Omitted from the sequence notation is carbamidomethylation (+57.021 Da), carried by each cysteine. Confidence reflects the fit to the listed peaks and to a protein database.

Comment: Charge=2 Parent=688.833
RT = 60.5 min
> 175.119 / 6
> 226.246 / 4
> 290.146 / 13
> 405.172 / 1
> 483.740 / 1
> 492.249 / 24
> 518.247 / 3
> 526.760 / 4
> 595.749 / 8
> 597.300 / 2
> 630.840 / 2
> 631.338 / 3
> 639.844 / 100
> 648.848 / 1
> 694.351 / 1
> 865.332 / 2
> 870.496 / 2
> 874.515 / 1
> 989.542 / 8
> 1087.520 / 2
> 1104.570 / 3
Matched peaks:
175.12 y1
290.15 y2
405.17 y3
492.25 y8^2
1087.52 b9
483.74 y8-NH3^2
526.76 y9-H3PO4^2
874.52 b8-H3PO4
989.54 b9-H3PO4
1104.57 b10-H3PO4
639.84 p-H3PO4^2
597.30 internal-PLRDD
694.35 internal-PPLRDD
Call: ILS(ph)PPLRDDDR
Est. probability: 0.99
Modifications: phosphorylation on S3; Molecular formula: C55H94N17O22P; Matched intensity: 87%; Backbone bonds with an ion: 4 of 10; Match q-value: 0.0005; Precursor neutral mass: 1375.651 Da

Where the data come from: The sample was taken from Arabidopsis thaliana. The proteins were cleaved with trypsin. Acquisition: HCD on Q Exactive.